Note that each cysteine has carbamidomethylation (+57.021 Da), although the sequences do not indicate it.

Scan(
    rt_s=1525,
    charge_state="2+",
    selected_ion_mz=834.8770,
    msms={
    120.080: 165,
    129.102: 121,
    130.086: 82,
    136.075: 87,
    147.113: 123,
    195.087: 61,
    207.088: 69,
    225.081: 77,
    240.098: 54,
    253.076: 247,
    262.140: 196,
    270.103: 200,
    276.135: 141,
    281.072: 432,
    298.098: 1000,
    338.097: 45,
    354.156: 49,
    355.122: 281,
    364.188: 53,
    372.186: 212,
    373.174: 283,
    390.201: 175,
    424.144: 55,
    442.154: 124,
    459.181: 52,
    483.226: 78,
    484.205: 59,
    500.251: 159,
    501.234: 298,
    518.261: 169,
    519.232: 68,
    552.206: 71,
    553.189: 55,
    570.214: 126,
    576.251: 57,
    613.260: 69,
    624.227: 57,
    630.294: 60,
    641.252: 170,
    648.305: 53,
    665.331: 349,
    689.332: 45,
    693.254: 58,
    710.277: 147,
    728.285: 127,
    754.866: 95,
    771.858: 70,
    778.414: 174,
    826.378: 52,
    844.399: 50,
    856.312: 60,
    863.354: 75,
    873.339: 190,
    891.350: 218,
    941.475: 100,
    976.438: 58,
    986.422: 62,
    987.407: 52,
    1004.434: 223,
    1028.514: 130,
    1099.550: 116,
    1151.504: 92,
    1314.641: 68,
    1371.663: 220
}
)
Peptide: CHGSQASYLFQQDK
Match confidence: 99%
Mass error: +1.9 ppm | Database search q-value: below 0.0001 | Source protein: Cysteine sulfinic acid decarboxylase (Csad, Q9DBE0) | Residues: 328-341 | Measured neutral mass: 1667.739 Da
Peaks accounted for:
147.113,y1 +K
262.140,y2 +D
390.201,y3 +Q
518.261,y4 +Q
665.331,y5 +F
778.414,y6 +L
941.475,y7 +Y
1028.514,y8 +S
1099.550,y9 +A
1314.641,y11 +SQ
1371.663,y12 +G
754.866,y13++ +H
298.098,b2 +CH
355.122,b3 +G
442.154,b4 +S
570.214,b5 +Q
641.252,b6 +A
728.285,b7 +S
891.350,b8 +Y
1004.434,b9 +L
1151.504,b10 +F
576.251,b10++
129.102,y1-H2O
130.086,y1-NH3
372.186,y3-H2O
373.174,y3-NH3
500.251,y4-H2O
501.234,y4-NH3
648.305,y5-NH3
424.144,b4-H2O
552.206,b5-H2O
553.189,b5-NH3
624.227,b6-NH3
710.277,b7-H2O
873.339,b8-H2O
986.422,b9-H2O
987.407,b9-NH3
270.103,a2
613.260,a6
863.354,a8
976.438,a9
195.087,HG internal
276.135,FQ internal
364.188,SYL internal
120.080,immonium F
136.075,immonium Y

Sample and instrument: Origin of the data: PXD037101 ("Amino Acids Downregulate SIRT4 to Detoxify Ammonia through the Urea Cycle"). Source organism: Mus musculus. Sample details: material: liver; extract: carbamyl-lysine peptide immunoenrichment. Peptides were produced with trypsin as the protease. Fragmentation by HCD; spectra measured on Orbitrap Fusion Lumos.